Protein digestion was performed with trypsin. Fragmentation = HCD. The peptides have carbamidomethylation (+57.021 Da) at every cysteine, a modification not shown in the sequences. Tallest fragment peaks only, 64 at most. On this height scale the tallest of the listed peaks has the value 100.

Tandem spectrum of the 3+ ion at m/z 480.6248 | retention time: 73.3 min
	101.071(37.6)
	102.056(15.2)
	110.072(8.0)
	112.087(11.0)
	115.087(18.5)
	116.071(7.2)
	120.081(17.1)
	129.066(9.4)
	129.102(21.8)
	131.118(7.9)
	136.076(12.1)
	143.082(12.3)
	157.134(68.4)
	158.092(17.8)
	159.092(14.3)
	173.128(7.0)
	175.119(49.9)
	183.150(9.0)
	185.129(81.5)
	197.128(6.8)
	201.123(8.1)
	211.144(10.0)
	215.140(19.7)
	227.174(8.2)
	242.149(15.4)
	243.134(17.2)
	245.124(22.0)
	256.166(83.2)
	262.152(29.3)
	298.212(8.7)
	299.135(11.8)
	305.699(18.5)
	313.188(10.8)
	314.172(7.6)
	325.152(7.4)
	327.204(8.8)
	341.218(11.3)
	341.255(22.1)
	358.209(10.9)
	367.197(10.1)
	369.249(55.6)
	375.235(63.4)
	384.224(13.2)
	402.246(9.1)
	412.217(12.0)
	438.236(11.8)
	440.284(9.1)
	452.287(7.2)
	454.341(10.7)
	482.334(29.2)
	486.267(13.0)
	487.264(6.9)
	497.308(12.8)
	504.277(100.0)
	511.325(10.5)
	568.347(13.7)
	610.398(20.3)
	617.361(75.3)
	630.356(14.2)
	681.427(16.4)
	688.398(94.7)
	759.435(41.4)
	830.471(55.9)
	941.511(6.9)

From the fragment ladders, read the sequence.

The precursor has m/z 480.6248 and charge 3+, which gives a neutral mass of 1438.853 Da.

y ladder (C-terminus first), start = water + proton (19.018):
y1 175.119: +156.101 = R
y2 262.152: +87.033 = S
y3 375.235: +113.083 = L/I
y4 504.277: +129.042 = E
y5 617.361: +113.084 = L/I
y6 688.398: +71.037 = A
y7 759.435: +71.037 = A
y8 830.471: +71.036 = A
From the last y ion to the intact peptide (MH+): 609.39 = a stretch of undetermined residues

Starting from a proton (1.007), the b series reads from the N-terminus:
b2 185.129: +184.122 = a gap consistent with A + L/I
b3 256.166: +71.037 = A
b4 369.249: +113.083 = L/I
b5 482.334: +113.085 = L/I
b6 610.398: +128.064 = Q
b7 681.427: +71.029 = A

From these steps alone: [184.122 Da]ALLQAAALELSR. Leu and Ile weigh the same, so both are written L.

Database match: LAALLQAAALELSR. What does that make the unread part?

184.122 Da is LA, whose residues add up to 184.121.
Total: 1438.851 Da calculated, 1438.853 Da from the precursor.

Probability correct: 99%
Peak annotations:
y1 +R: 175.119
y2 +S: 262.152
y3 +L: 375.235
y4 +E: 504.277
y5 +L: 617.361
y6 +A: 688.398
y7 +A: 759.435
y8 +A: 830.471
b2 +LA: 185.129
b3 +A: 256.166
b4 +L: 369.249
b5 +L: 482.334
b6 +Q: 610.398
b7 +A: 681.427
y1-NH3: 158.092
y2-NH3: 245.124
y3-NH3: 358.209
y4-H2O: 486.267
y9-NH3: 941.511
a2: 157.134
a4: 341.255
a5: 454.341
int. AA-CO: 115.087
int. AA: 143.082
int. LS-CO: 173.128
int. LS: 201.123
int. LE-CO: 215.140
int. LL: 227.174
int. LQ: 242.149
int. LE: 243.134
int. ALL: 298.212
int. LQA: 313.188
int. ALE: 314.172
int. AAAL: 327.204
int. LQAA: 384.224
imm. Q: 101.071
imm. E: 102.056
imm. R-NH3: 112.087